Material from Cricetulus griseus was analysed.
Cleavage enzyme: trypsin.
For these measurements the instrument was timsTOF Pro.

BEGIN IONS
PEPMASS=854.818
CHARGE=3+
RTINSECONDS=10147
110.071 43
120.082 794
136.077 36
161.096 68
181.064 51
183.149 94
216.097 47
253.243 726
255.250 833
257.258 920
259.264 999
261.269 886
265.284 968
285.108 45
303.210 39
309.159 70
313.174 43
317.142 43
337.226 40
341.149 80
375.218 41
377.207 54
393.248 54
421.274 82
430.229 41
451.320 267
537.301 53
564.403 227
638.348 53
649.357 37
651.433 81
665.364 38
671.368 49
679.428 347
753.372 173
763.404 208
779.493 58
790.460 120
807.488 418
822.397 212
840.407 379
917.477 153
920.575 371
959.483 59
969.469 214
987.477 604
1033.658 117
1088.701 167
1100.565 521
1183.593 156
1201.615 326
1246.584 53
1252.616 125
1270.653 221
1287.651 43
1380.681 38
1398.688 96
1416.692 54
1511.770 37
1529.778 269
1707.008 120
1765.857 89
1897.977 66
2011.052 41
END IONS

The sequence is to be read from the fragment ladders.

With a charge of 3+, the precursor at m/z 854.818 amounts to 2561.432 Da as a neutral molecule.

We read the y series from the C-terminus, starting from water plus a proton (19.018):
y1 451.320: +432.302 = K(+304.21)
y2 564.403: +113.083 = L/I
y3 679.428: +115.025 = D
y4 807.488: +128.060 = Q
y5 920.575: +113.087 = L/I
y6 1033.658: +113.083 = L/I
Delta (MH+ - last y): 1528.78 = a stretch that the mass alone does not identify

The b series goes from the N-terminus, and its starting value is a proton (1.007):
b2 537.301: +536.294 = a mass that would fit M + T, after taking off the terminal +304.21
b3 638.348: +101.047 = T
b4 753.372: +115.024 = D
b5 840.407: +87.035 = S
b6 987.477: +147.070 = F
b7 1100.565: +113.088 = L/I
b8 1201.615: +101.050 = T
b10 1416.692: +215.077 = a mass that would fit N + T, or Q + S
b11 1529.778: +113.086 = L/I

From these steps alone: [536.294 Da]TDSFLT[215.077 Da]LLLQDLK[TMTpro]. Mass does not tell L from I, so L stands for either.

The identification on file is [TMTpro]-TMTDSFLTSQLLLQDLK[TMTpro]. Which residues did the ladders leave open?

536.294: [TMTpro]-TM, 536.295 by calculation
215.077: SQ, 215.091 by calculation
The peptide's calculated mass is 2561.427 Da.

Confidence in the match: 0.99
Assignments: 120.08 -> Imm-F, 216.10 -> SQ internal, 430.23 -> LTSQ internal, 451.32 -> y1, 537.30 -> b2, 564.40 -> y2, 638.35 -> b3, 679.43 -> y3, 753.37 -> b4, 790.46 -> y4-NH3, 807.49 -> y4, 822.40 -> b5-H2O, 840.41 -> b5, 920.58 -> y5, 959.48 -> a6, 969.47 -> b6-H2O, 987.48 -> b6, 1033.66 -> y6, 1100.57 -> b7, 1183.59 -> b8-H2O, 1201.62 -> b8, 1398.69 -> b10-H2O, 1416.69 -> b10, 1511.77 -> b11-H2O, 1529.78 -> b11